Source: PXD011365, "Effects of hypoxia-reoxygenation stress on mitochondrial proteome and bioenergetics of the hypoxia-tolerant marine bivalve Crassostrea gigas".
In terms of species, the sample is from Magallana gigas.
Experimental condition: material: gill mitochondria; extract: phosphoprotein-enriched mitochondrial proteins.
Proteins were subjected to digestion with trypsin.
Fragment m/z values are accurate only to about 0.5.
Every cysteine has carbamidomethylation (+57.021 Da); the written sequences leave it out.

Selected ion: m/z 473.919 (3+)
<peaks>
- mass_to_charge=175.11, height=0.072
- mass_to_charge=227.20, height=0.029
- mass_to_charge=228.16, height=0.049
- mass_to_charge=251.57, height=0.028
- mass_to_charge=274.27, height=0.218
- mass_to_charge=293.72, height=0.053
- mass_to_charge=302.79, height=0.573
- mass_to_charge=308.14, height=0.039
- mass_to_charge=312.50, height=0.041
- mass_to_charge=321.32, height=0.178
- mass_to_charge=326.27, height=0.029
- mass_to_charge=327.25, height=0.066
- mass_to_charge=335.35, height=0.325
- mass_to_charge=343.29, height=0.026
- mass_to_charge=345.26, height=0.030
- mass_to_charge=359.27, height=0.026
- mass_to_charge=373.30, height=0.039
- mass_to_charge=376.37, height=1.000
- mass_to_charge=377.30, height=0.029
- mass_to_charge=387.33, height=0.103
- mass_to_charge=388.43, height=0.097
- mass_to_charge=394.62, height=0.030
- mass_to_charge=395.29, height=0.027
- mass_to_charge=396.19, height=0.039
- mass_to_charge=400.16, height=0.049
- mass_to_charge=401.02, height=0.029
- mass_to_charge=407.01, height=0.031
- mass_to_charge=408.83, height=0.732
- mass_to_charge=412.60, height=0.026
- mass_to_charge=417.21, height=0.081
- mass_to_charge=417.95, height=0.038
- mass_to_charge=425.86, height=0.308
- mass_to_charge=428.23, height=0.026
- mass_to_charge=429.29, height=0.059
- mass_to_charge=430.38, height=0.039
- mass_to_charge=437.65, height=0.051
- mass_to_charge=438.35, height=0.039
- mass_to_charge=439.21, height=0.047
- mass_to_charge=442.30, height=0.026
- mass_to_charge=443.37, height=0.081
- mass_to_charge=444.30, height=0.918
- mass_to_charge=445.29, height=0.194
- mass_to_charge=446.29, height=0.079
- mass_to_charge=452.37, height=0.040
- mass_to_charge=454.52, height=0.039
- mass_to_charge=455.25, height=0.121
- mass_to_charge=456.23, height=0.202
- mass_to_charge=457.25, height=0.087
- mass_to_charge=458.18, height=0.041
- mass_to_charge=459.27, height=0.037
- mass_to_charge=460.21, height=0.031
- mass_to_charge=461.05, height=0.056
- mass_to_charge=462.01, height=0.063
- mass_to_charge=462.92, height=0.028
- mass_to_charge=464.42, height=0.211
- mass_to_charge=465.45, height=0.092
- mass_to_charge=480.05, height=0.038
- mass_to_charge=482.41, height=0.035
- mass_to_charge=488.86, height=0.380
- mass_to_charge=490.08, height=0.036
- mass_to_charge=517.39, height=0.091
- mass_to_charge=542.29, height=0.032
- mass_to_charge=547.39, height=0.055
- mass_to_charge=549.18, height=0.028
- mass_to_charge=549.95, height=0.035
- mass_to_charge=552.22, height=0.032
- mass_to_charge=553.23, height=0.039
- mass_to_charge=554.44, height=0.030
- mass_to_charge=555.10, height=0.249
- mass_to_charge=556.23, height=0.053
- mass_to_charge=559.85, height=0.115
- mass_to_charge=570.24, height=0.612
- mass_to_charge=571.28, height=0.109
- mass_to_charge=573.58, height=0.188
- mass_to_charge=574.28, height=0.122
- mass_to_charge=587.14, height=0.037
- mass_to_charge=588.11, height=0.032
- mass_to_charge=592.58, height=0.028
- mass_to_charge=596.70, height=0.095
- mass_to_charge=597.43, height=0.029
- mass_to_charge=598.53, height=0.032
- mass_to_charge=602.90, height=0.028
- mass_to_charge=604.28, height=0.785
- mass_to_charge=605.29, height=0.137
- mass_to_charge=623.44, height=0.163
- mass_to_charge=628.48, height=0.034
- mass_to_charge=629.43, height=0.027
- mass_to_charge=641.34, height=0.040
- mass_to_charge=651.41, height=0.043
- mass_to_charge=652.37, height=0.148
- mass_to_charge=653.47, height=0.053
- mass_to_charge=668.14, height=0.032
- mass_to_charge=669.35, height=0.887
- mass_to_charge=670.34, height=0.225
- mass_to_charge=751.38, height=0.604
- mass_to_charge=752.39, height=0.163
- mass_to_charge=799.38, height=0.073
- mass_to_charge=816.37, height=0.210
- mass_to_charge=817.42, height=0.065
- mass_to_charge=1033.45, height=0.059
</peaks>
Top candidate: INVNEVFCGLVR
Match probability: 98%
Explained intensity: 72%
Cleavages seen: 9 of 11
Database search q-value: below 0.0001
Observed mass: 1418.735 Da
Residues whose order the peaks leave open: I1-N2, N4-E5
Peak annotations: 175.11 = y1 | 274.27 = y2 | 387.33 = y3 | 444.30 = y4 | 604.28 = y5 | 302.79 = y5++ | 751.38 = y6 | 376.37 = y6++ | 425.86 = y7++ | 547.39 = y9++ | 596.70 = y10++ | 228.16 = b2 | 327.25 = b3 | 570.24 = b5 | 669.35 = b6 | 335.35 = b6++ | 816.37 = b7 | 408.83 = b7++ | 488.86 = b8++ | 1033.45 = b9 | 517.39 = b9++ | 573.58 = b10++ | 623.44 = b11++ | 553.23 = b5-NH3 | 652.37 = b6-NH3 | 445.29 = y4 iso1 | 571.28 = b5 iso1 | 605.29 = y5 iso1 | 653.47 = b6-NH3 iso1 | 670.34 = b6 iso1 | 752.39 = y6 iso1 | 817.42 = b7 iso1